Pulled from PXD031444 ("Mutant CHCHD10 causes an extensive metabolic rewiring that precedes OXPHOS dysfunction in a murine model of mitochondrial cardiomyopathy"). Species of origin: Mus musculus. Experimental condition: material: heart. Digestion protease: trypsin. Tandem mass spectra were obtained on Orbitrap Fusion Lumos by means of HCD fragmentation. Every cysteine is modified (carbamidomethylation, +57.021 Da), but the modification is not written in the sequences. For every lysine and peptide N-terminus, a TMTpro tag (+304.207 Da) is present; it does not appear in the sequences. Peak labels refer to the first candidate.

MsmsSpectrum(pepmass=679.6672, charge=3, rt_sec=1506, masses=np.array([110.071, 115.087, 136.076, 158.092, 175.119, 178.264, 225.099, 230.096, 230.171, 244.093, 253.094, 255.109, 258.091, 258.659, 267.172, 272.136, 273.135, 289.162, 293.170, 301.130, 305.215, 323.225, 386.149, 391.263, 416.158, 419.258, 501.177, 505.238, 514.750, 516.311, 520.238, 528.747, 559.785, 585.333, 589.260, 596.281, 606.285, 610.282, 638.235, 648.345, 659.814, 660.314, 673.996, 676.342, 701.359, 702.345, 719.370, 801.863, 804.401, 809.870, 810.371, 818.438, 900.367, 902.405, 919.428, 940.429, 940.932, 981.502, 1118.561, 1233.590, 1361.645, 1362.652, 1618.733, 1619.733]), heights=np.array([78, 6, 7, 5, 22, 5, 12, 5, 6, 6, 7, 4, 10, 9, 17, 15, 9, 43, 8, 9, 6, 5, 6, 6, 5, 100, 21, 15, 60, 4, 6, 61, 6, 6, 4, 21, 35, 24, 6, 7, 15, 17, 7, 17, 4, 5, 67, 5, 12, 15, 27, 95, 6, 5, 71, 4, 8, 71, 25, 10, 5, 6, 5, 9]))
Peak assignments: 175.119 [y1 +R], 289.162 [y2 +N], 505.238 [y4 +SE], 606.285 [y5 +T], 719.370 [y6 +L], 818.438 [y7 +V], 981.502 [y8 +Y], 1118.561 [y9 +H], 559.785 [y9²⁺], 1233.590 [y10 +D], 1361.645 [y11 +Q], 1618.733 [y13 +PC], 809.870 [y13²⁺], 419.258 [b1 +N], 516.311 [b2 +P], 676.342 [b3 +C], 804.401 [b4 +Q], 919.428 [b5 +D], 528.747 [b6²⁺ +H], 610.282 [b7²⁺ +Y], 659.814 [b8²⁺ +V], 158.092 [y1-NH3], 272.136 [y2-NH3], 589.260 [y5-NH3], 701.359 [y6-H2O], 702.345 [y6-NH3], 902.405 [b5-NH3], 520.238 [b6-NH3²⁺], 391.263 [a1], 648.345 [a3], 673.996 [p-NH3³⁺], 225.099 [int DH-CO], 230.096 [int PC-CO], 244.093 [int QD], 253.094 [int DH], 258.091 [int PC], 273.135 [int HY-CO], 301.130 [int HY], 386.149 [int PCQ], 416.158 [int DHY], 501.177 [int PCQD], 638.235 [int PCQDH], 110.071 [Imm-H], 136.076 [Imm-Y], 305.215 [cleaved tag], 660.314 [b8²⁺ iso1], 810.371 [y13²⁺ iso1], 1362.652 [y11 iso1], 1619.733 [y13 iso1]
Match: NPCQDHYVLTSENR
ID confidence: 99%
Mods: only the fixed ones
Elemental formula: C79[13C]7H134N24[15N]2O29S
Intensity explained: 86%
Bond coverage: 12 of 13
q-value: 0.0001
Source protein: EGF-containing fibulin-like extracellular matrix protein 1 (Efemp1, Q8BPB5)
Species: Mus musculus
Neutral mass: 2035.980 Da
Order taken from the database: S11-E12